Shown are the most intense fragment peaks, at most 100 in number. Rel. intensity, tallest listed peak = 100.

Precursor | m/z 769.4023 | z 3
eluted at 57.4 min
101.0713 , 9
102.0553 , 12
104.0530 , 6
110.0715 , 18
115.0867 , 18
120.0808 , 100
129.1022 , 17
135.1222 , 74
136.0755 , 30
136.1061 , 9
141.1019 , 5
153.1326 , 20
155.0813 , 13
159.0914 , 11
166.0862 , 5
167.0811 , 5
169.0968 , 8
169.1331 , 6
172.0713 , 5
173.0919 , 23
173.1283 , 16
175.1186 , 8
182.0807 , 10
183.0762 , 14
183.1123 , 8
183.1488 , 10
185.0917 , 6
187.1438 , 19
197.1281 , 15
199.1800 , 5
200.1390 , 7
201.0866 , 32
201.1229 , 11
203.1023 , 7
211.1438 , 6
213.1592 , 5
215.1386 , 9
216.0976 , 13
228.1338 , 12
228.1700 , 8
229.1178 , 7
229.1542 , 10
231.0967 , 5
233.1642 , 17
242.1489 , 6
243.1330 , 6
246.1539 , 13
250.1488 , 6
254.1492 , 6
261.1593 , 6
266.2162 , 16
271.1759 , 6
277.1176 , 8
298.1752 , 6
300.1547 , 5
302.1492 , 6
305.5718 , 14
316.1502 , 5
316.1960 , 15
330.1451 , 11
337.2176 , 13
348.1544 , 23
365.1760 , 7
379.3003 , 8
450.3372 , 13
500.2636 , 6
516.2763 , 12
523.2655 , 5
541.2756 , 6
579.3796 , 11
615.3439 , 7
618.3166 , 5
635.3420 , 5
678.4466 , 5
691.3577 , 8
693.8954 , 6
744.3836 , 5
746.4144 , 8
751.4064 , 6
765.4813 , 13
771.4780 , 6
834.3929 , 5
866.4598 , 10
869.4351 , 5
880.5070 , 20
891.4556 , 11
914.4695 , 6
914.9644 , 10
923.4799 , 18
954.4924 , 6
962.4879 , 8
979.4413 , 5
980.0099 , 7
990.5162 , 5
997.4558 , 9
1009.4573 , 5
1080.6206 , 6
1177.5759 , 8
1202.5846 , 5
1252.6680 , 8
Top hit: EAFLNTEDK[Label:13C(6)]GDSLDSVEALIK[Label:13C(6)]
Assignment confidence: 0.99
Chemical formula: C87[13C]12H160N24O38
Error: +5.3 ppm
Share of listed intensity explained: 44%
Backbone bonds with an ion: 16 of 20
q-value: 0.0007
Protein: Spectrin alpha chain, non-erythrocytic 1 (Sptan1, P16546)
Species: Mus musculus
Measured neutral mass: 2305.185 Da
Residues the ladder does not order: E1-A2, T6-E7, G10-D11, S12-L13
Matched peaks: a1 (102.06); Imm-F (120.08); y1-H2O (135.12); y1-NH3 (136.11); y1 (153.13); a2 (173.09); b2-H2O (183.08); b2 (201.09); y2 (266.22); VEA internal (300.15); DSL internal (316.15); b3-H2O (330.15); b3 (348.15); y3 (379.30); y4 (450.34); y5 (579.38); y6 (678.45); y13 2+ (693.90); y14 2+ (751.41); y7 (765.48); y16 2+ (866.46); y8 (880.51); y17-H2O 2+ (914.47); y17-NH3 2+ (914.96); y17 2+ (923.48); y18 2+ (980.01); y10 (1080.62); y12 (1252.67)

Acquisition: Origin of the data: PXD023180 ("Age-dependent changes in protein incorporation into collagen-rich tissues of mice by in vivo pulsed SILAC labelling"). The sample was taken from Mus musculus. Conditions of this sample: treatment: pulsed SILAC heavy lysine diet. Digestion enzyme: trypsin. Fragmentation was done with HCD.